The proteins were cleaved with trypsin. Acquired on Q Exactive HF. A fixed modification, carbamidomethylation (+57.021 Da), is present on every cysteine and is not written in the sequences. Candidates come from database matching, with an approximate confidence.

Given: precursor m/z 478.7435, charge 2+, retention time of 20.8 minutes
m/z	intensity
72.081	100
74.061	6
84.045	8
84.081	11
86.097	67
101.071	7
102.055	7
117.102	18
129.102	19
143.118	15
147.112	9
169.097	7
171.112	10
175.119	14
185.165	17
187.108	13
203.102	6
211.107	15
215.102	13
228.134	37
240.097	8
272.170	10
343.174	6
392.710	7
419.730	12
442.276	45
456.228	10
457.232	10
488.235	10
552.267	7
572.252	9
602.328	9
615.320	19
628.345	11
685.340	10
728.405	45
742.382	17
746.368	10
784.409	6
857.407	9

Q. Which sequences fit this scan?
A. VDNGEPLGR
Confidence: confident, 99%

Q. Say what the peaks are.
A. 175.119 y1, 442.276 y4, 628.345 y6, 742.382 y7, 857.407 y8, 215.102 b2, 187.108 a2, 143.118 int(LG-CO), 171.112 int(LG), 72.081 imm(V), 84.045 imm(E-H2O), 86.097 imm(L/I), 102.055 imm(E)

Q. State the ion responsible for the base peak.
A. The peak at m/z 72.081 comes from imm(V), that is, the immonium ion of valine.